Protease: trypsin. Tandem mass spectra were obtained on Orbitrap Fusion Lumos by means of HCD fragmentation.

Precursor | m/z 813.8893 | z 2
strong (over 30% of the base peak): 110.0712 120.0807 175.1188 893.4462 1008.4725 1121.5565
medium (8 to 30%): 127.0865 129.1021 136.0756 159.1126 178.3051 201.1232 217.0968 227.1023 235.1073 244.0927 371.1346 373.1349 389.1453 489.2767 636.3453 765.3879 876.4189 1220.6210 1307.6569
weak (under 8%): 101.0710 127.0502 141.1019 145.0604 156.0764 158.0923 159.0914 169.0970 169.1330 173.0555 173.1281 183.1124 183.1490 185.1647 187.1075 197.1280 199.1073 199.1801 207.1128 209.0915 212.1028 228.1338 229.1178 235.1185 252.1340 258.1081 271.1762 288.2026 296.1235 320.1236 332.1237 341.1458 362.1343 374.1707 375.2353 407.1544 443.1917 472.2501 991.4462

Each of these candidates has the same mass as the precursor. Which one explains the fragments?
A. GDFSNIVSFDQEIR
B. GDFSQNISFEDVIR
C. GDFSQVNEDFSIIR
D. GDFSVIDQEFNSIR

Pick D, GDFSVIDQEFNSIR. Matching b and y ions: 7 for A, 7 for B, 7 for C and 14 for D.

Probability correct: 99%
Peaks accounted for:
m/z 120.0807: Imm-F
m/z 1008.4725: y8
m/z 1121.5565: y9
m/z 893.4462: y7
m/z 175.1188: y1
m/z 636.3453: y5
m/z 217.0968: int. FS-H2O
m/z 389.1453: b4-H2O
m/z 235.1073: int. FS
m/z 876.4189: y7-NH3
m/z 765.3879: y6
m/z 201.1232: int. SI
m/z 244.0927: int. DQ
m/z 1220.6210: y10
m/z 159.1126: int. SV-CO
m/z 373.1349: int. DQE
m/z 1307.6569: y11
m/z 489.2767: y4
m/z 158.0923: y1-NH3
m/z 187.1075: int. SV
m/z 288.2026: y2
m/z 173.0555: b2
m/z 375.2353: y3
m/z 258.1081: int. QE
m/z 472.2501: y4-NH3
m/z 169.0970: int. SV-H2O
m/z 207.1128: int. FS-CO
m/z 101.0710: Imm-Q
m/z 407.1544: b4
m/z 173.1281: int. SI-CO
m/z 183.1124: int. SI-H2O
m/z 229.1178: int. ID
m/z 271.1762: y2-NH3
m/z 320.1236: b3
m/z 145.0604: a2